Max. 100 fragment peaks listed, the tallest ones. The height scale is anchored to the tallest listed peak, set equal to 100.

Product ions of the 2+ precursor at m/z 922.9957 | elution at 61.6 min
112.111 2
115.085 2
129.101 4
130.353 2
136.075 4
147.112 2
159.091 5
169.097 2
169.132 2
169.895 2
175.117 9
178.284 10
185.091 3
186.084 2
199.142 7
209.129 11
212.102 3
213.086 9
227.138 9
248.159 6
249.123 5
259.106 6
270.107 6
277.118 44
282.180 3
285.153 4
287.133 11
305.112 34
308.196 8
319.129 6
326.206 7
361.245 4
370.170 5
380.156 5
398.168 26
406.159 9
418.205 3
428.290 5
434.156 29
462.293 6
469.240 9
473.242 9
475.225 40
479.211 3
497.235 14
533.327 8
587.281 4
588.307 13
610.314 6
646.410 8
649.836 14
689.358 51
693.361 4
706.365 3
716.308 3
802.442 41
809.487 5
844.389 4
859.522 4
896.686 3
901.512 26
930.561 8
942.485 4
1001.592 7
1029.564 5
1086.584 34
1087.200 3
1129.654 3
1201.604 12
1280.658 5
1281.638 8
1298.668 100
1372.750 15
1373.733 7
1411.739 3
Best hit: [Delta:H(2)C(2)]-ISVM[Oxidation]GGEQAANVLATITK (probable, 90%)
PTMs: an acetaldehyde adduct on the N-terminus and oxidation on M4; Monoisotopic mass: 1843.9713 Da; Error: +3.0 ppm; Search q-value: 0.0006; Measured neutral mass: 1843.977 Da; Order taken from the database: I1-S2, N11-V12
Fragment matches:
112.111  a1+
129.101  y1-H2O+
147.112  y1+
199.142  a2+
209.129  b2-H2O+
227.138  b2+
248.159  y2+
308.196  b3-H2O+
326.206  b3+
361.245  y3+
462.293  y4+
473.242  b4+
533.327  y5+
587.281  b6+
646.410  y6+
844.389  b8+
859.522  y8+
930.561  y9+
1001.592  y10+
1129.654  y11+
1372.750  y14+

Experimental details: Proteolysis was carried out with trypsin. Data were collected with HCD fragmentation on Orbitrap Fusion Lumos.